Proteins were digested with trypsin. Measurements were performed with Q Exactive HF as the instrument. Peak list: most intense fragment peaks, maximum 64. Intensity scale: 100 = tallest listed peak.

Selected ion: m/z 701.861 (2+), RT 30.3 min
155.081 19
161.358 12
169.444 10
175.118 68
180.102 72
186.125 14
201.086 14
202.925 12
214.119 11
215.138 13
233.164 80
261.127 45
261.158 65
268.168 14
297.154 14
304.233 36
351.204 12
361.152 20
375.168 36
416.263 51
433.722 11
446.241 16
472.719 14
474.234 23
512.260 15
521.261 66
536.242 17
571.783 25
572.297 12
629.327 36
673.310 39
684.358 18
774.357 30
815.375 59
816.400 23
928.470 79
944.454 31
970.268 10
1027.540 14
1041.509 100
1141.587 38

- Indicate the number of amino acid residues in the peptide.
  Length: 12 residues.

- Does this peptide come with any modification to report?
  None to report.

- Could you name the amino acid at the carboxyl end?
  Arginine, R.

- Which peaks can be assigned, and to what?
  175.118 y1, 536.242 y4, 673.310 y5, 774.357 y6, 944.454 y8, 1041.509 y9, 521.261 y9 2+, 571.783 y10 2+, 261.158 b2, 512.260 y9-H2O 2+, 233.164 a2, 155.081 int. PG, 215.138 int. LT

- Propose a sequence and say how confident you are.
  FLTPGLTHTMER - 99%
Probably mixed in: IM(ox)NVIGEPIDER [z=2] - 261.127 b2, 375.168 b3, 474.234 b4, 629.327 y5, 928.470 y8, 1027.540 y9, 1141.587 y10